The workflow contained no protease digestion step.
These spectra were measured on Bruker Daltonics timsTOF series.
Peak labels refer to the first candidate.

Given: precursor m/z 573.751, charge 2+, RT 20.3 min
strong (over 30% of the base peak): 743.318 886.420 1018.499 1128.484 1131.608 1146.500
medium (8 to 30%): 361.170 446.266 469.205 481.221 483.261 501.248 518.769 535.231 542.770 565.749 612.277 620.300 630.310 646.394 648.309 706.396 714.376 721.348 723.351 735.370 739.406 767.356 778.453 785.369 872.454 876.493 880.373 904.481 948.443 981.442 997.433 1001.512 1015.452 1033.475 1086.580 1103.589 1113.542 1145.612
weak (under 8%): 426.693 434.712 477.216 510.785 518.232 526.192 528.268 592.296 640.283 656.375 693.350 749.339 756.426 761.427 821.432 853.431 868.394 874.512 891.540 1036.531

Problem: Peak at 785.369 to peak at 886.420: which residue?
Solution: gap=101.051; residue=threonine (T); residue mass=101.048

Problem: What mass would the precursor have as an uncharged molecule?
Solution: Using (m/z − 1.00728) × 2, the mass is 1145.487 Da.

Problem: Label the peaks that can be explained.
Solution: 434.712 (y7-H2O^2), 535.231 (y4), 612.277 (b5), 630.310 (y5-H2O), 648.309 (y5), 743.318 (b6), 767.356 (y6-H2O), 785.369 (y6), 880.373 (b7), 886.420 (y7), 1015.452 (y8), 1146.500 (parent)

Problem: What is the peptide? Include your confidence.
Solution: METHIMHTF
Confidence in the match: 99%

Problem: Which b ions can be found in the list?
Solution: b5, b6 and b7.

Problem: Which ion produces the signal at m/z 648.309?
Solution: mz=648.309; ion=y5; description=the last 5 residues (IMHTF), charge 1+

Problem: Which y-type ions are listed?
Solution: y4, y5, y6, y7 and y8.

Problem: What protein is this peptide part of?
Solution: Riboflavin kinase (RFK, Q969G6), residues 78 to 86.